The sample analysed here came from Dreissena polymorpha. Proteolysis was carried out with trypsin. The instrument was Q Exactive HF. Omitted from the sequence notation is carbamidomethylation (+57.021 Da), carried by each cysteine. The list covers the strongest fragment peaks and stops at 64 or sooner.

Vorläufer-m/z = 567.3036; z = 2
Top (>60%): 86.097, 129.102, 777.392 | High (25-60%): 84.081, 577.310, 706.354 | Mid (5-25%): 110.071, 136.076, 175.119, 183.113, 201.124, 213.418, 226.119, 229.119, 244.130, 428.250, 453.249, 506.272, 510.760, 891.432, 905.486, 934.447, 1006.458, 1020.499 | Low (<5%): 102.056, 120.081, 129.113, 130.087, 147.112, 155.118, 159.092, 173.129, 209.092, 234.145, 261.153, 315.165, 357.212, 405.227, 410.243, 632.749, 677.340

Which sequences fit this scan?
IDKAVAN(+0.98)M(+15.99)VR (90%)

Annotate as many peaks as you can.
175.119 y1; 706.354 y6; 777.392 y7; 905.486 y8; 453.249 y8++; 510.760 y9++; 229.119 b2; 357.212 b3; 428.250 b4; 410.243 b4-H2O; 201.124 a2; 244.130 DK internal; 315.165 DKA internal; 84.081 imm K-NH3; 86.097 imm L/I; 129.113 imm R

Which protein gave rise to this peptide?
MIB/HERC2 domain-containing protein (DPMN_077952, A0A9D3YQA5), residues 237 to 246.

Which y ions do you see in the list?
y1, y6, y7, y8 and y9.